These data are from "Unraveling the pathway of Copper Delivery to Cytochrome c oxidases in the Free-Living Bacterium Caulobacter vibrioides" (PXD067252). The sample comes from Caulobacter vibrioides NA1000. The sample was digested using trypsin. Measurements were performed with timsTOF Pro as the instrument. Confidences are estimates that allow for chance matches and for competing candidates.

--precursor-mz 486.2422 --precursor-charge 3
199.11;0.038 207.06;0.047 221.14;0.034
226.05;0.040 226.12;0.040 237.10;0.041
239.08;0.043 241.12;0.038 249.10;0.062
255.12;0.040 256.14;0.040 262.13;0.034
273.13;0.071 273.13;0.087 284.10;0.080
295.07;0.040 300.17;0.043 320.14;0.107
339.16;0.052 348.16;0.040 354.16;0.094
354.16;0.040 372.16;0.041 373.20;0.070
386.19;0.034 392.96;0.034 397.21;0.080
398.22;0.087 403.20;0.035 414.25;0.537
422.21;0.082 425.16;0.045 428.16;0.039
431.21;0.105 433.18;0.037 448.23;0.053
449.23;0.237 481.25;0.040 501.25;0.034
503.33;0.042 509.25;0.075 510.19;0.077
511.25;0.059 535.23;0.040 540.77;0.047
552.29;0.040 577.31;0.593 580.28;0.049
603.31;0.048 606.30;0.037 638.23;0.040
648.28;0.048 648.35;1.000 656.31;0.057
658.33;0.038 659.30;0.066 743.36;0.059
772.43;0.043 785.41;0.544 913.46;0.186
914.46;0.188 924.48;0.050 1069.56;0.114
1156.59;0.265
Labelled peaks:
ion	m/z
y4	414.25
y5	577.31
y6	648.35
y7	785.41
y8	913.46
y10	1069.56
y11	1156.59
y3-NH3	300.17
b2-NH3	284.10
a2	273.13
internal GVQH	422.21
y8 13C	914.46
Likeliest peptide: NWSGVQHAYPAAR
Confidence: near certain, 99%
Lower-ranked matches: n/a
Modified residues: none; Molecular formula: C65H93N21O18; Theoretical neutral mass: 1455.7007 Da; Precursor error: +2.8 ppm; Share of listed intensity explained: 57%; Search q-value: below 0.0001; Protein: FAD-linked oxidoreductase (CCNA_01277, A0A0H3C651); Precursor neutral mass: 1455.705 Da